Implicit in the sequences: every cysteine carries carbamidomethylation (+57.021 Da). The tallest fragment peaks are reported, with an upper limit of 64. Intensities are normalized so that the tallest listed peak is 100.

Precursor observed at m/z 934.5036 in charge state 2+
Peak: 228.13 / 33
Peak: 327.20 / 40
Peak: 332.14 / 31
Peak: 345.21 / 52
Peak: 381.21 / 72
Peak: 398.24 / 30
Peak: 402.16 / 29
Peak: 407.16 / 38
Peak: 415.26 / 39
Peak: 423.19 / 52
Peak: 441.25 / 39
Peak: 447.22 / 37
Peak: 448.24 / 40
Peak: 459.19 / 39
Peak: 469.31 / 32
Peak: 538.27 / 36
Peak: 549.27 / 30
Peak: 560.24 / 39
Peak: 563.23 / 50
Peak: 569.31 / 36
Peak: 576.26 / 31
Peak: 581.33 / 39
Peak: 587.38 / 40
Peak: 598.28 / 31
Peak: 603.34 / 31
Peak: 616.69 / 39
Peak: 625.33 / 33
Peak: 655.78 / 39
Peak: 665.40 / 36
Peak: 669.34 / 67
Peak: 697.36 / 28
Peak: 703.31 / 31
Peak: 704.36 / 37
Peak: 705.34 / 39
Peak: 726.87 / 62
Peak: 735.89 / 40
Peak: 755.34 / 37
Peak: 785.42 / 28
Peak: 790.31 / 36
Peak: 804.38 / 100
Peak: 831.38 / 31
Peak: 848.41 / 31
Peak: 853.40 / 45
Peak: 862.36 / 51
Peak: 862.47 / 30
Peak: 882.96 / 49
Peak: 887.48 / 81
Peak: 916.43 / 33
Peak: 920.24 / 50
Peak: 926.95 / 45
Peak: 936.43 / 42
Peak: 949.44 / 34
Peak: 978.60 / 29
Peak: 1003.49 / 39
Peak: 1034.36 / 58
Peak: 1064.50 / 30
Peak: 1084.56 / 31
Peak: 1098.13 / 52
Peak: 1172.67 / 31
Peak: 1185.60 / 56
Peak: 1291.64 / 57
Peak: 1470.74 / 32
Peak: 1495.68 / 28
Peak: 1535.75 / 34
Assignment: NLGIVSVTSTDISSLYAK
P(correct): 90%
Calculated monoisotopic mass: 1866.9939 Da; Error: -0.6 ppm; Bond coverage: 6 of 17; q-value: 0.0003; Organism: Mus musculus; Order taken from the database: N1-L2, G3-I4, V5-V7, S9-S13, S14-L15, Y16-K18
Fragment annotation: 228.13 b2 | 381.21 y3 | 398.24 b4 | 581.33 y5 | 665.40 b7-H2O | 735.89 y14++ | 1084.56 y10 | 1185.60 y11 | 1470.74 y14

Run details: Sampled organism(s): Mus musculus. The digesting enzyme was trypsin. MS used: timsTOF Pro. Fragment peaks have been charge-reduced to 1+ wherever their charge could be determined.